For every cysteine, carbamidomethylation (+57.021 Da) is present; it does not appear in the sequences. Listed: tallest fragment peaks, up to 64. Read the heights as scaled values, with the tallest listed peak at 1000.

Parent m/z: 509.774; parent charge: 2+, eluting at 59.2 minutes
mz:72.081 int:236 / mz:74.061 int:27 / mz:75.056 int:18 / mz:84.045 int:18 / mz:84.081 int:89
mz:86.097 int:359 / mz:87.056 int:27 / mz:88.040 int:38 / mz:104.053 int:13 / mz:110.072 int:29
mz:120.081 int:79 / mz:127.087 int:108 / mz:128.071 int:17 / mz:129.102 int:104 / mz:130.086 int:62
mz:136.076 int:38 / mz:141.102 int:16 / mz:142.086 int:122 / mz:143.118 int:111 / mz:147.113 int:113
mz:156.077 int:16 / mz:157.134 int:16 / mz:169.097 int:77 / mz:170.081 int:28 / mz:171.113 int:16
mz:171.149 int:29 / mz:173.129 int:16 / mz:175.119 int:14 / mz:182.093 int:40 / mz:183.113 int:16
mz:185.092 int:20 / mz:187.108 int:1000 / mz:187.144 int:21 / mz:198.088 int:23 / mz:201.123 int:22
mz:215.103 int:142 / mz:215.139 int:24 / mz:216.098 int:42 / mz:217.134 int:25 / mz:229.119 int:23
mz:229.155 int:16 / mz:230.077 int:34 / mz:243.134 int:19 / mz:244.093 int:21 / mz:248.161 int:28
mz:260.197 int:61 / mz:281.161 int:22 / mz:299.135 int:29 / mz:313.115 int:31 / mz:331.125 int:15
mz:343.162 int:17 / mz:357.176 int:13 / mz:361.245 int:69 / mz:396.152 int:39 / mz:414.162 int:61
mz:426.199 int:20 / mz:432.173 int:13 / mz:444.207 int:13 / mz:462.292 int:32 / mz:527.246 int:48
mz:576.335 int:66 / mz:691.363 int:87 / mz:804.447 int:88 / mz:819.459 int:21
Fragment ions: a2 at 187.108, imm(L/I) at 86.097, imm(V) at 72.081, b2 at 215.103, y1 at 147.113, y1-H2O at 129.102, imm(K-NH3) at 84.081, y7 at 804.447, y6 at 691.363, y3 at 361.245, y5 at 576.335, y1-NH3 at 130.086, y2 at 260.197, NT internal at 216.098, a1 at 88.040, DN internal at 230.077, y4 at 462.292, DNT-H2O internal at 313.115, imm(N) at 87.056, imm(T) at 74.061, TL internal at 215.139, LD internal at 229.119, NT-H2O internal at 198.088, LD-CO internal at 201.123, TL-CO internal at 187.144, LDN internal at 343.162, DNT internal at 331.125, LDNT internal at 444.207, DNTT internal at 432.173
Likeliest peptide: DVLDNTTLK - very strong, 99%
Modifications: none
Formula: C43H75N11O17
Calculated mass: 1017.5342 Da
Matched intensity: 70%
Bond coverage: 7 of 8
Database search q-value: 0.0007
Residues the ladder does not order: D1-V2

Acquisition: Taxon: Staphylococcus aureus. Sample conditions: strain: SA191REV (sequence type 239); material: cells; medium: LB. Digestion: trypsin. The experiment used Q Exactive HF as its mass spectrometer.